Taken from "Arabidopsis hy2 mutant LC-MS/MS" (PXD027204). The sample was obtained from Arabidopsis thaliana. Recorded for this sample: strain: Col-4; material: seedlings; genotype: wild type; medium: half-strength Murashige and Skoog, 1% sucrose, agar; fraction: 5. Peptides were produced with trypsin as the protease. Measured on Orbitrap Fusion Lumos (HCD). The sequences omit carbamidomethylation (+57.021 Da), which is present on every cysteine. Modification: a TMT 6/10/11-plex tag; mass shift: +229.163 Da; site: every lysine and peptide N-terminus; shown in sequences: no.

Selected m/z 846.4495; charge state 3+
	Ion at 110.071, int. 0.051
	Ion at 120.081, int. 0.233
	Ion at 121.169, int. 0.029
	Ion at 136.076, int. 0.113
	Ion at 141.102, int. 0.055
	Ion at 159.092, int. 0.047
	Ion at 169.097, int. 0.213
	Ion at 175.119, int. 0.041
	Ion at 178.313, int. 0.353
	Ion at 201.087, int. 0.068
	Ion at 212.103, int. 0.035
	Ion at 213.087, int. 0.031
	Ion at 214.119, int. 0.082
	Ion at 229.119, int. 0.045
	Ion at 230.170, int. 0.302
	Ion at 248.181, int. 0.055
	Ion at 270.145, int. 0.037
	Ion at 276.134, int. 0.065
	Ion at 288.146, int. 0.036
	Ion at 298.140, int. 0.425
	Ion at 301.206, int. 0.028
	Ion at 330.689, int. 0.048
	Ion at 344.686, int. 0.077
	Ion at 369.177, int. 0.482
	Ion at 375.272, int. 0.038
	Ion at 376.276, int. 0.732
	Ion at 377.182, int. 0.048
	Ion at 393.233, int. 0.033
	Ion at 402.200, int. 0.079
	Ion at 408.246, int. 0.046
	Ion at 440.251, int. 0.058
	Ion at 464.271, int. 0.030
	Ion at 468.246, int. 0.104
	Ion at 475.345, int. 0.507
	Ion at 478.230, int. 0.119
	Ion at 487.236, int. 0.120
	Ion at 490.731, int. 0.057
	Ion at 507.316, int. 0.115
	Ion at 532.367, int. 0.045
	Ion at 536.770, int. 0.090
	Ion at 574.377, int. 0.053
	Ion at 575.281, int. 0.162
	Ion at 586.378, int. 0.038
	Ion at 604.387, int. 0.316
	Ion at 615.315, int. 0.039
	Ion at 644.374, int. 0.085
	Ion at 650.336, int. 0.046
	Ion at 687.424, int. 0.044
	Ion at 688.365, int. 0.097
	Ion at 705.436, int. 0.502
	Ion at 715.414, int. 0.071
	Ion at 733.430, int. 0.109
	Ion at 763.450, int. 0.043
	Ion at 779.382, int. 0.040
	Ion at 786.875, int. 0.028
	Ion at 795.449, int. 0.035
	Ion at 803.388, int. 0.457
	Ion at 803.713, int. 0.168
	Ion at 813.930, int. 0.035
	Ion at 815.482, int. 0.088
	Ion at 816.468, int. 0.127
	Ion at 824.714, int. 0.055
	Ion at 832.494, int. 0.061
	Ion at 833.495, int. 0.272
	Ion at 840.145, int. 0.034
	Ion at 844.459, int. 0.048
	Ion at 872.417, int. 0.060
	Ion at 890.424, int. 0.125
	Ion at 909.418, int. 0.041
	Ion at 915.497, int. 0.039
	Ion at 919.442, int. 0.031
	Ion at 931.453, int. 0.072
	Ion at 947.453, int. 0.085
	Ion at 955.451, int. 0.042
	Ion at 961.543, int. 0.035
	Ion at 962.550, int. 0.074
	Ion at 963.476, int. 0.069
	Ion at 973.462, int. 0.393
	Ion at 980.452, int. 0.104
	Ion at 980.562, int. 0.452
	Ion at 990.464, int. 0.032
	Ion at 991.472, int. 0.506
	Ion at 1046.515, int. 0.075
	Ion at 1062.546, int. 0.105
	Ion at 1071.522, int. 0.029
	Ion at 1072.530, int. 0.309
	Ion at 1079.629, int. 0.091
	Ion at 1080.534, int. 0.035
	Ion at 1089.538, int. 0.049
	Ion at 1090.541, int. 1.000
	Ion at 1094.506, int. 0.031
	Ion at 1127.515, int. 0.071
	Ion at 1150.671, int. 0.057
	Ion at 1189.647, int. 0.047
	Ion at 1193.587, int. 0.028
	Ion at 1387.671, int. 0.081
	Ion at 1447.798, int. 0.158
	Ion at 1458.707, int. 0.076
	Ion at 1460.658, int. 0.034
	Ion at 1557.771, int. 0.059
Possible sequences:
1) ANCIDSTVPAEAVFQTEVK (very high, 99%)
Modified residues: only the fixed ones | Error: +0.7 ppm | Cleavages seen: 15 of 18
Marked peaks:
b8+	1090.541
y1+	376.276
y2+	475.345
b7+	991.472
y4+	705.436
internal PAEA	369.177
b5+	803.388
y6+	980.562
internal PAE	298.140
b7-H2O+	973.462
y3+	604.387
b8-H2O+	1072.530
tag ion	230.170
y5+	833.495
F immonium	120.081
internal PA	169.097
b3+	575.281
y11+	1447.798
y5-NH3+	816.468
b6+	890.424
a8+	1062.546
internal PAEAV	468.246
b4+	688.365
y7+	1079.629
y5-H2O+	815.482
b11+	1387.671
b12+	1458.707
y6-H2O+	962.550
a7+	963.476
internal AE	201.087
internal FQ	276.134
b6-H2O+	872.417
b13+	1557.771
y8+	1150.671
internal PA-CO	141.102
internal FQT	377.182
y5-H2O++	408.246
internal ID	229.119
y4-H2O+	687.424
internal PAEAVF	615.315
y3-H2O+	586.378
b1+	301.206